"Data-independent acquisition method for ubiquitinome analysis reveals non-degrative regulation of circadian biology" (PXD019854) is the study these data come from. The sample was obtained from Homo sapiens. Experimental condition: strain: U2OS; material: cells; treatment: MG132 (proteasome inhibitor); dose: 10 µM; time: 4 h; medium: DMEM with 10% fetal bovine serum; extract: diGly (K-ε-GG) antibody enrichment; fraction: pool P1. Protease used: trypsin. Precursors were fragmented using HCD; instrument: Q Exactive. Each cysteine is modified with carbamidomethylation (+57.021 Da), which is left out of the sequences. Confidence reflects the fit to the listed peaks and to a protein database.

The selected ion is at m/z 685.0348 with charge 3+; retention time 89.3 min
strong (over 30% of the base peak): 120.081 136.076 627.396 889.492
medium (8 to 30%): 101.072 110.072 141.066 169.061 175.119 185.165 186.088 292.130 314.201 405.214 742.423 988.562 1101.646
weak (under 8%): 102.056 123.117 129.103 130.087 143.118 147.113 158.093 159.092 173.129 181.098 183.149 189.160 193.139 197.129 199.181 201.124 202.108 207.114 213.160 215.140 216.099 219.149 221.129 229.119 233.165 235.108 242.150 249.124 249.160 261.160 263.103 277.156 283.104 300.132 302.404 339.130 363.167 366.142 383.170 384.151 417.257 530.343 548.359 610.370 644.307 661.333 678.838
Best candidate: ANNTFLYQLVFDPIK(gg)R (prob. 0.99)
Chemical formula: C95H145N25O26
Theoretical neutral mass: 2052.0793 Da
Precursor mass error: +1.6 ppm
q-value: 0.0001
Source protein: Exonuclease 1 (EXO1, Q9UQ84)
Protein's organism: Homo sapiens
Precursor neutral mass: 2052.083 Da
Stretches of unproven order: A1-N2, T4-L6, Y7-Q8
Interpreted peaks: Q immonium (101.072); F immonium (120.081); Y immonium (136.076); a2 (158.093); b2-NH3 (169.061); y1 (175.119); int(LV-CO) (185.165); b2 (186.088); int(LV) (213.160); int(NT) (216.099); int(TF-CO) (221.129); int(FL-CO) (233.165); int(FD-CO) (235.108); int(QL) (242.150); int(TF) (249.124); int(LY-CO) (249.160); int(FL) (261.160); int(FD) (263.103); int(LY) (277.156); b3-NH3 (283.104); int(YQ) (292.130); b3 (300.132); y4(2+) (314.201); int(NTF) (363.167); b4-H2O (383.170); b4-NH3 (384.151); int(LYQ) (405.214); y2 (417.257); y3 (530.343); y4-NH3 (610.370); y4 (627.396); b6-NH3 (644.307); b6 (661.333); y5 (742.423); y6 (889.492); y7 (988.562); y8 (1101.646)